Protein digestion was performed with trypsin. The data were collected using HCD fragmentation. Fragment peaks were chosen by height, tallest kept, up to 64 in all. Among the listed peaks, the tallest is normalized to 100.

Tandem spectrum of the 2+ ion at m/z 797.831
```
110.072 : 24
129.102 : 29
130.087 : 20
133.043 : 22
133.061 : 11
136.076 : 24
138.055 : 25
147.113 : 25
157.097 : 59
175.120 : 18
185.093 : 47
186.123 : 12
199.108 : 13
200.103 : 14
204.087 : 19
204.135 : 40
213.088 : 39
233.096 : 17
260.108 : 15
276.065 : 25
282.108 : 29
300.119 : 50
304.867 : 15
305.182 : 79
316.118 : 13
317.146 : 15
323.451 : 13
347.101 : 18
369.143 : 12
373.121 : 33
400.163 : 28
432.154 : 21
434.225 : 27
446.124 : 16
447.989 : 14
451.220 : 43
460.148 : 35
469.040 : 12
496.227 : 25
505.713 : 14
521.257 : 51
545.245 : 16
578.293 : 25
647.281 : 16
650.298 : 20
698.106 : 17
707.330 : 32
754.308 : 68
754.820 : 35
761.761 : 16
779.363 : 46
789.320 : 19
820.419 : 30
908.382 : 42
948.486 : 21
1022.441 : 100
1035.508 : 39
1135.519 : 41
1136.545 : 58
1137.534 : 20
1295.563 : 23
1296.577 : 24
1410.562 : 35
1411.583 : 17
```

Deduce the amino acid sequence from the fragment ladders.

The neutral mass of the precursor (m/z 797.831, 2+) is 1593.647 Da.

y ladder from the C-terminus, baseline water + proton = 19.018:
y1 147.113: +128.095 = K
y2 204.135: +57.022 = G
y3 305.182: +101.047 = T
y4 434.225: +129.043 = E
y5 521.257: +87.032 = S
y6 650.298: +129.041 = E
y8 908.382: +258.084 = tentatively E + E
y9 1022.441: +114.059 = N
y10 1135.519: +113.078 = L/I
y11 1295.563: +160.044 = C(+57.02)
Whole peptide (MH+) minus the last y ion: 299.09 = an unassigned stretch

b series read N-terminus first; origin at a proton (1.007):
b2 185.093: +184.086 = possibly P + S (order not shown)
b3 300.119: +115.026 = D
b4 460.148: +160.029 = C(+57.02)

Putting the steps together: [184.086 Da]DC[Carbamidomethyl]LN[258.084 Da]ESETGK. This is not a full sequence. I and L are not distinguished.

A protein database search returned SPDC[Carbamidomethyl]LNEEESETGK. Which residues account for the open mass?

Gap 184.086 -> SP (184.085)
Gap 258.084 -> EE (258.085)
Total: 1593.646 Da calculated, 1593.647 Da from the precursor.

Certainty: confident, 99%
Fragment matches: y1-H2O = 129.102; y1-NH3 = 130.087; C(cam) immonium = 133.043; y1 = 147.113; a2 = 157.097; b2 = 185.093; y2-H2O = 186.123; y2 = 204.135; int. PD = 213.088; int. DC[Carbamidomethyl] = 276.065; b3-H2O = 282.108; b3 = 300.119; y3 = 305.182; int. PDC[Carbamidomethyl] = 373.121; a4 = 432.154; y4 = 434.225; b4 = 460.148; y5 = 521.257; y6 = 650.298; y13 2+ = 754.308; prec-NH3 2+ = 789.320; y8 = 908.382; y9 = 1022.441; y10 = 1135.519; y11 = 1295.563; y11 isotope = 1296.577; y12 = 1410.562